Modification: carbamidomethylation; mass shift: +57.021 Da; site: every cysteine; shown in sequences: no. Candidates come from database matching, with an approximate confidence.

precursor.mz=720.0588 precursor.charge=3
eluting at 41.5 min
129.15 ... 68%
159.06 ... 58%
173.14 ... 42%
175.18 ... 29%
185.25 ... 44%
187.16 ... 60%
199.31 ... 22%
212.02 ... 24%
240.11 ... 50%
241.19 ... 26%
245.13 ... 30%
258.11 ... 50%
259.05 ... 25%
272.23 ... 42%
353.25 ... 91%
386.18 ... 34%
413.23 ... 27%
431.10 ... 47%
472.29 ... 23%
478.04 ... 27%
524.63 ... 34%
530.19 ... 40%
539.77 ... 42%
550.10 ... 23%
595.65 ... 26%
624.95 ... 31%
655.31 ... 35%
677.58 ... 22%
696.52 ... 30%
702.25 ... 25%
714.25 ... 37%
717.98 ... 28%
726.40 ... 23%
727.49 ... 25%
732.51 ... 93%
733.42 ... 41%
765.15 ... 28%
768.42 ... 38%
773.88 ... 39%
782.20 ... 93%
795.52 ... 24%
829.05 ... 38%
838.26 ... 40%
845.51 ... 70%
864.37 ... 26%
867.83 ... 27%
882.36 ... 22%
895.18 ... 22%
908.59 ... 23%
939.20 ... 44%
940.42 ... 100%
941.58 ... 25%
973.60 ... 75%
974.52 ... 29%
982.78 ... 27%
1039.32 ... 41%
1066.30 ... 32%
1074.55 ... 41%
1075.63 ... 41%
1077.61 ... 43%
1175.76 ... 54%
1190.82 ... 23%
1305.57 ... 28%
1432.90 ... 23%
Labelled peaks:
y1 +R: 175.18
y4 +EIL: 530.19
y6 +SD: 732.51
y7 +L: 845.51
y8 +Q: 973.60
y9 +T: 1074.55
y10 +T: 1175.76
y12 +KE: 1432.90
y13++ +L: 773.88
y14++ +E: 838.26
b2 +EQ: 258.11
b6: 726.40
b2-H2O: 240.11
b3-H2O: 353.25
y6 13C: 733.42
y8 13C: 974.52
Peptide: EQLLELKETTQLSDEILR, probability 99%
Modifications: none | Elemental formula: C93H160N24O34 | Calculated monoisotopic mass: 2157.1529 Da | Error: +0.8 ppm | Backbone bonds with an ion: 11 of 17

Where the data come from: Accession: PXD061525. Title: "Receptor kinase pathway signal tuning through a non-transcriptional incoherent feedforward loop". The sample derives from Arabidopsis thaliana. The study asks how CLE45 peptide signalling through the receptor kinase BAM3 regulates its downstream effector MAKR5 in Arabidopsis vascular development. MAKR5-GFP was immunoprecipitated from wild-type or bam3-2 backgrounds after mock or CLE45 treatment in three experiments (roots, seedlings, VISUAL-assay cotyledons). Interactors and MAKR5 phosphorylation were analysed by LC-MS/MS. Sample details: treatment: CLE45 peptide; material: seedlings; dose: 20 nM; time: 2 h treatment; extract: anti-GFP immunoprecipitate, MAKR5 gel band 60-100 kDa. The proteins had been digested by trypsin. Instrument used: Orbitrap Fusion. Low-resolution MS/MS; allow 0.5 m/z on fragment masses.